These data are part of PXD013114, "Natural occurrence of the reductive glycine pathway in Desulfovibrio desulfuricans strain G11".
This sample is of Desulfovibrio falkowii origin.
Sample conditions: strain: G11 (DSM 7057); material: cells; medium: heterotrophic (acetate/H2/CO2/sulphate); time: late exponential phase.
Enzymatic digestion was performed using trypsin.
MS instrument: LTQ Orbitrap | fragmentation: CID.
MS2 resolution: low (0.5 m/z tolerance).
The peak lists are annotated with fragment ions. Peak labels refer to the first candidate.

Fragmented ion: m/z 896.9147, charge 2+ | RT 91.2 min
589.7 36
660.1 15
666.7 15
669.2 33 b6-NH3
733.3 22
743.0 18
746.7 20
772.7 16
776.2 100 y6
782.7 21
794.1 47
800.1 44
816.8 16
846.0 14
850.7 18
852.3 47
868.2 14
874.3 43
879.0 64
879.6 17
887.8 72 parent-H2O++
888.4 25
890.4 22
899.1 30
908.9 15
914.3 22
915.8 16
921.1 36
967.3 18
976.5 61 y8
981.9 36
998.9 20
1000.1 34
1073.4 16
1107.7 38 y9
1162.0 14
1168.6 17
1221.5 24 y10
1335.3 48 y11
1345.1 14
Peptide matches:
* QTDINNMSIWEDAQK (90%)
Mods: none
Monoisotopic mass: 1791.8098 Da
Bonds covered: 5 of 14
Protein match: Carbon monoxide dehydrogenase (cooS, A0ABQ0EAV4)
Protein positions: 5-19
Taxon: Desulfovibrio falkowii
Measured neutral mass: 1791.815 Da
Order not fixed by the main ion series: Q1-I4, S8-I9, W10-K15